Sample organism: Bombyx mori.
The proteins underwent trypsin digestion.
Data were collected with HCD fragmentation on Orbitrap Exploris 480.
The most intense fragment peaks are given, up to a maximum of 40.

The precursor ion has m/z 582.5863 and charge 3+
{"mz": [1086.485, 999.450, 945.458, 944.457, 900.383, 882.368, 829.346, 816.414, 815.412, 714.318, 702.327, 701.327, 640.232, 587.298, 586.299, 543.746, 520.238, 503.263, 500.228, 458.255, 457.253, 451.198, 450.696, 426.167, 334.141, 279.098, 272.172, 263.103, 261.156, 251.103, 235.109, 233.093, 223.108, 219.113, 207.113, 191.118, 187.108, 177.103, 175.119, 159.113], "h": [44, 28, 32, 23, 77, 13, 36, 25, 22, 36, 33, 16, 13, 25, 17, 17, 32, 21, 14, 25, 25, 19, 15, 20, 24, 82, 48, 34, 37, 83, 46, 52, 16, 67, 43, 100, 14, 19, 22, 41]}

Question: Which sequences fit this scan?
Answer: YDFAYSVADGHSGDNK
Estimated confidence: secure
Lower-ranked matches: nothing close

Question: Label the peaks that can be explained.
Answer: 261.156 [y2] | 520.238 [y5] | 714.318 [y7] | 829.346 [y8] | 900.383 [y9] | 450.696 [y9++] | 999.450 [y10] | 500.228 [y10++] | 1086.485 [y11] | 543.746 [y11++] | 279.098 [b2] | 426.167 [b3] | 882.368 [y9-H2O] | 251.103 [a2] | 334.141 [int DFA]

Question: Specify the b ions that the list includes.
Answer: b2 and b3.

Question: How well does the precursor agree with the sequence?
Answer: The calculated value is m/z 582.5849, and the resulting error is +2.4 ppm.